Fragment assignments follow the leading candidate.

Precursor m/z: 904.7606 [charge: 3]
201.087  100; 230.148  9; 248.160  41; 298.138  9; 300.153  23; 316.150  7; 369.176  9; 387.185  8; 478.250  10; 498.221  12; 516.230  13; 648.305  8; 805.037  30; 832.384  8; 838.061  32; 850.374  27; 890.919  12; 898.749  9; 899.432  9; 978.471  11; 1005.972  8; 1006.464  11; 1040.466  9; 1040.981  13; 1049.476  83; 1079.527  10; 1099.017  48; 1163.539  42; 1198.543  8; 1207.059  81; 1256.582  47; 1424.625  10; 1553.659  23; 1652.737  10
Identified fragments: 248.160 -> y2+ +TK, 478.250 -> y4+ +TE, 850.374 -> y7+ +NEE, 978.471 -> y8+ +K, 1079.527 -> y9+ +T, 648.305 -> y11++ +SE, 1424.625 -> y12+ +E, 1553.659 -> y13+ +E, 1652.737 -> y14+ +V, 890.919 -> y15++ +K, 1005.972 -> y17++ +ET, 1049.476 -> y18++ +S, 1099.017 -> y19++ +V, 1163.539 -> y20++ +E, 1207.059 -> y21++ +S, 805.037 -> y21+++, 1256.582 -> y22++ +V, 838.061 -> y22+++, 201.087 -> b2+ +AE, 300.153 -> b3+ +V, 387.185 -> b4+ +S, 516.230 -> b5+ +E, 230.148 -> y2-H2O+, 832.384 -> y7-H2O+, 1040.466 -> y18-H2O++, 1040.981 -> y18-NH3++, 1198.543 -> y21-NH3++, 369.176 -> b4-H2O+, 498.221 -> b5-H2O+, 898.749 -> p-H2O+++, 298.138 -> internal EVS-H2O, 316.150 -> internal EVS
Best candidate: AEVSEVSETKVEESETKNEETETK [0.99]
Elemental formula: C110H182N28O51
Theoretical neutral mass: 2711.2509 Da
Error: +3.4 ppm
Bonds covered: 16 of 23
Protein: Enolase-phosphatase E1 (A0A7M7Q3N3)
Protein's organism: Nasonia vitripennis
Observed mass: 2711.260 Da
Residues the ladder does not order: A1-E2, E8-T9, S14-E15, N18-E20, T21-E22, T23-K24

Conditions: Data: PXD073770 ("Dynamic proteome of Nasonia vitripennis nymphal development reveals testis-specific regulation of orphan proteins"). Species sampled: Nasonia vitripennis. The protease here was trypsin. The instrument in this experiment was Q Exactive HF.